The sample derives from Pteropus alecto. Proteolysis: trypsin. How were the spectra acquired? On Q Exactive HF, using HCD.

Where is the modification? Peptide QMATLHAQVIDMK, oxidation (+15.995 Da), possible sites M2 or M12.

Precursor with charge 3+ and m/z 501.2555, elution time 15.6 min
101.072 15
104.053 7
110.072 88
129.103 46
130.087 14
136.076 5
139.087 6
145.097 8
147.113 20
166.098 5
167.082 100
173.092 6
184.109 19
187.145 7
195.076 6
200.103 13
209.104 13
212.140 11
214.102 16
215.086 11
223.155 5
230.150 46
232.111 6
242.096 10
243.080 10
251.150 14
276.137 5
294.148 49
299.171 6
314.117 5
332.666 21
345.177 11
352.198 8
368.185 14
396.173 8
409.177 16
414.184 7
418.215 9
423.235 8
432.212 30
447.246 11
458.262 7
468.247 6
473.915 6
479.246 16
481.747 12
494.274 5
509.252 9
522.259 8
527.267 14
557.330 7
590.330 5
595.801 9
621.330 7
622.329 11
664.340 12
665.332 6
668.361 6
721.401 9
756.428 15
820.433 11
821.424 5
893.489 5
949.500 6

Modified at M12: QMATLHAQVIDM(+15.99)K. M12 fits y2+ at 294.148, y3+ at 409.177 and y8++ at 479.246; the alternative, M2, fails to.

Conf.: near certain, 99%
Explained peaks: 147.113 [y1+], 294.148 [y2+], 409.177 [y3+], 522.259 [y4+], 621.330 [y5+], 820.433 [y7+], 479.246 [y8++], 129.103 [y1-H2O+], 130.087 [y1-NH3+], 230.150 [y2-CH4SO+], 276.137 [y2-H2O+], 345.177 [y3-CH4SO+], 458.262 [y4-CH4SO+], 557.330 [y5-CH4SO+], 756.428 [y7-CH4SO+], 893.489 [y8-CH4SO+], 447.246 [y8-CH4SO++], 242.096 [b2-H2O+], 243.080 [b2-NH3+], 314.117 [b3-NH3+], 414.184 [b4-H2O+], 527.267 [b5-H2O+], 332.666 [b6-H2O++], 368.185 [b7-H2O++], 432.212 [b8-H2O++], 481.747 [b9-H2O++], 595.801 [b11-H2O++], 101.072 [a1+], 232.111 [a2+], 145.097 [int. AT-CO], 173.092 [int. AT], 200.103 [int. AQ], 209.104 [int. HA], 223.155 [int. LH-CO], 251.150 [int. LH], 299.171 [int. AQV], 352.198 [int. TLH], 423.235 [int. ATLH], 104.053 [imm(M)], 110.072 [imm(H)]